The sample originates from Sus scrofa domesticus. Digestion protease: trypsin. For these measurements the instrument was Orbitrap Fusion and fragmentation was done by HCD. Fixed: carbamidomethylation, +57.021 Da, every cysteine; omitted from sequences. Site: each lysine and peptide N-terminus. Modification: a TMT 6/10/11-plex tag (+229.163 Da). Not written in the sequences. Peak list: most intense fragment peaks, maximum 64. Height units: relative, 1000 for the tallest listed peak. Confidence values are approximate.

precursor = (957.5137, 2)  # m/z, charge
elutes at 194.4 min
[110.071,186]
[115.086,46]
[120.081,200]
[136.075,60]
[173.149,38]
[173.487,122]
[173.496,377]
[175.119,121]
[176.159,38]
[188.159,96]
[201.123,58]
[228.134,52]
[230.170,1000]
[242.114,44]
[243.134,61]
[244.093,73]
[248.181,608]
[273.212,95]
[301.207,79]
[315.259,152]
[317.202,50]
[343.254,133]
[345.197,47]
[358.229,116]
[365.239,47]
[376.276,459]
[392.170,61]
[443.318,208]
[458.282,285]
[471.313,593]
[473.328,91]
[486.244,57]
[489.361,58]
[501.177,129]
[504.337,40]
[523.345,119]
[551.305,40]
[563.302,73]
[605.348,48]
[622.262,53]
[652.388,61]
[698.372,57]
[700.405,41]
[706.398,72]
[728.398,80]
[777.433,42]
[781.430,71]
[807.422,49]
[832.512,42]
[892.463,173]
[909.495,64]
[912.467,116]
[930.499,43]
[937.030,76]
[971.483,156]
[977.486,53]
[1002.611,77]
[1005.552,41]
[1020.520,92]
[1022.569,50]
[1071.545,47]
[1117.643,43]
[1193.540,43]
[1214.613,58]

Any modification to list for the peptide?
No reportable modification.

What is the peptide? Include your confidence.
IDFTADQIEEFK, 99%

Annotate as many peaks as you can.
120.08: imm. F; 230.17: cleaved tag; 315.26: a1; 343.25: b1; 376.28: y1; 458.28: b2; 523.35: y2; 605.35: b3; 652.39: y3; 706.40: b4; 777.43: b5; 781.43: y4; 892.46: b6; 1005.55: y6-NH3; 1020.52: b7; 1022.57: y6